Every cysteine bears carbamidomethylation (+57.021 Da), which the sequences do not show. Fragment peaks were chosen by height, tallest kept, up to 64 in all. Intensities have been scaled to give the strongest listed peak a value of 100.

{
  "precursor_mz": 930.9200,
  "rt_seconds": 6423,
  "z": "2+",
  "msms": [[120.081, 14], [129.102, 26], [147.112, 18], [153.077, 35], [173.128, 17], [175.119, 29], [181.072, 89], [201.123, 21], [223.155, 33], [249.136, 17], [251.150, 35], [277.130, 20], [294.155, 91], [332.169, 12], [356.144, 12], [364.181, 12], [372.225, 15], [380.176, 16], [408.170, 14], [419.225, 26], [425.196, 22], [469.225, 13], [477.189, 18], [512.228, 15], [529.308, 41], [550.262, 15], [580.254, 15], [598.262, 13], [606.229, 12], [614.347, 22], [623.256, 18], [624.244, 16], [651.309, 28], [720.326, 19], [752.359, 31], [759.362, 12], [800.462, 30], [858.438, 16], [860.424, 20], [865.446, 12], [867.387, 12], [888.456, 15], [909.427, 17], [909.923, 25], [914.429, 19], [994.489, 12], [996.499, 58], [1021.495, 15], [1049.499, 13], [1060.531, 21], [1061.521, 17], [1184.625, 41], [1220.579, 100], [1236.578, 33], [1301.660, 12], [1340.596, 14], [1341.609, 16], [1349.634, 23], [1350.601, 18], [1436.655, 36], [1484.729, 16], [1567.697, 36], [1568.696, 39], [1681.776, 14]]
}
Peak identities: 129.102 y1-H2O, 147.112 y1, 153.077 a1, 181.072 b1, 294.155 b2, 356.144 int(EPE), 419.225 y4, 425.196 b3, 469.225 int(PEEI), 512.228 b4, 550.262 y5, 623.256 b5-H2O, 651.309 y6, 752.359 y7, 865.446 y8, 994.489 y9, 1220.579 y11, 1349.634 y12, 1436.655 y13, 1567.697 y14, 1568.696 y14 isotope
Peptide candidates:
#1 (carb)-HIMSEPEEITTMSGQK | 0.99
Calculated mass: 1859.8393 Da
Bond coverage: 12 of 15
Protein: Cleavage and polyadenylation specificity factor subunit 3 (CPSF3, Q9UKF6)
Location: 366-381
Order taken from the database: P6-E7, S13-Q15

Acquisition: Taxonomy: Homo sapiens. Recorded for this sample: run type: fraction series; strain: HEK293; material: cells; dose: 250 µg peptide; fraction: 02. Proteins were cut into peptides with trypsin. The spectra were recorded with HCD fragmentation.